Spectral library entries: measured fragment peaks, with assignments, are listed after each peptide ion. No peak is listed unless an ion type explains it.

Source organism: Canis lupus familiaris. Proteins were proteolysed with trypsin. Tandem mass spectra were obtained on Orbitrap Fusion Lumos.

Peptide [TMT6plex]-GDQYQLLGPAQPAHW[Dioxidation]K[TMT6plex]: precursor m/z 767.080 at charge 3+
110.071 = 0.069 imm(H)
136.075 = 0.143 imm(Y)
155.081 = 0.121 internal GP
169.097 = 0.074 internal PA
226.118 = 0.087 internal QP
230.170 = 0.410 cleaved tag
297.156 = 0.107 internal PAQ
354.178 = 0.066 internal GPAQ
356.135 = 0.060 internal HW[Dioxidation]
366.205 = 0.277 y3^2
376.275 = 0.296 y1
401.723 = 0.097 y4^2
402.219 = 0.211 b2
450.250 = 0.133 y5^2
530.277 = 0.462 b3
577.318 = 0.157 y2-17
594.345 = 0.370 y2
598.325 = 0.076 y8^2
626.839 = 0.066 y9^2
665.348 = 0.096 a4
693.342 = 0.332 b4
731.406 = 0.356 y3
793.404 = 0.175 a5
802.440 = 0.163 y4
821.400 = 1.000 b5
899.494 = 0.811 y5
906.487 = 0.181 a6
934.483 = 0.738 b6
1010.522 = 0.121 y6-17
1047.568 = 0.376 b7
1104.589 = 0.341 b8
1235.644 = 0.067 y9-17
1252.662 = 0.095 y9
1272.681 = 0.063 b10
Certainty: probable, 90%

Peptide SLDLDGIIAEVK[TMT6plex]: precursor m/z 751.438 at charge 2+
173.128 = 0.276 a2
201.123 = 0.379 b2
229.118 = 0.199 internal LD
230.170 = 0.304 cleaved tag
286.140 = 0.161 internal LDG
298.139 = 0.069 b3-18
316.150 = 0.460 b3
344.146 = 0.088 internal DLD
376.276 = 0.591 y1
399.223 = 0.066 internal LDGI
401.167 = 0.130 internal DLDG
457.233 = 0.054 internal LDLD
475.344 = 0.515 y2
583.272 = 0.093 b6-18
601.284 = 0.109 b6
604.388 = 0.401 y3
675.424 = 0.910 y4
788.509 = 1.000 y5
901.594 = 0.115 y6
958.613 = 0.205 y7
1073.639 = 0.146 y8
Certainty: confident, 99%

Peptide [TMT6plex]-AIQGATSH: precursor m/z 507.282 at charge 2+
110.071 = 0.365 imm(H)
156.076 = 1.000 y1
186.087 = 0.022 internal QG
225.098 = 0.246 y2-18
230.170 = 0.247 cleaved tag
243.109 = 0.364 y2
273.212 = 0.076 a1
301.207 = 0.299 b1
344.156 = 0.055 y3
386.297 = 0.094 a2
414.292 = 0.350 b2
472.213 = 0.032 y5
498.278 = 0.028 p-18^2
514.355 = 0.053 a3
542.351 = 0.320 b3
571.376 = 0.023 a4
582.347 = 0.023 b4-17
599.372 = 0.567 b4
642.414 = 0.197 a5
670.409 = 0.507 b5
743.460 = 0.138 a6
753.446 = 0.124 b6-18
771.457 = 0.291 b6
830.494 = 0.107 a7
840.479 = 0.123 b7-18
858.488 = 0.126 b7
Certainty: confident, 99%

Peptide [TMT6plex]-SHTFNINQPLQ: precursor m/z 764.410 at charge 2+
110.072 = 0.077 imm(H)
120.081 = 0.030 imm(F)
147.076 = 0.265 y1
183.149 = 0.291 internal PL-28
200.139 = 0.032 internal NI-28
211.144 = 0.156 internal PL
228.134 = 0.033 internal NI
230.170 = 0.176 cleaved tag
243.109 = 0.033 internal NQ
243.134 = 0.033 y2-17
260.160 = 0.163 y2
317.202 = 0.073 b1
339.203 = 0.029 y3-18
357.213 = 0.172 y3
426.266 = 0.054 a2
454.261 = 0.167 b2
465.256 = 0.179 b6^2
467.261 = 0.031 y4-18
522.277 = 0.165 b7^2
527.315 = 0.033 a3
537.299 = 0.051 b3-18
555.309 = 0.204 b3
586.308 = 0.083 b8^2
674.384 = 0.076 a4
684.368 = 0.045 b4-18
702.378 = 0.134 b4
788.425 = 0.073 a5
798.408 = 0.106 b5-18
816.421 = 1.000 b5
901.511 = 0.089 a6
911.502 = 0.028 b6-18
929.505 = 0.122 b6
1025.537 = 0.087 b7-18
1043.547 = 0.224 b7
1143.613 = 0.040 a8
1154.580 = 0.143 b8-17
1171.607 = 0.110 b8
Certainty: confident, 99%

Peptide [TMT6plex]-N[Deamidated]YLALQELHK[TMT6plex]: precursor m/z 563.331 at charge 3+
101.071 = 0.057 imm(Q)
110.071 = 0.131 imm(H)
136.076 = 0.047 imm(Y)
230.170 = 0.373 cleaved tag
242.150 = 0.103 internal LQ
345.196 = 0.286 b1
376.276 = 0.676 y1
508.260 = 0.213 b2
513.334 = 1.000 y2
557.659 = 0.069 p-17^3
593.351 = 0.053 a3
621.345 = 0.295 b3
626.419 = 0.219 y3
664.387 = 0.118 a4
692.383 = 0.763 b4
755.463 = 0.162 y4
805.466 = 0.378 b5
933.525 = 0.126 b6
1062.569 = 0.267 b7
Certainty: confident, 99%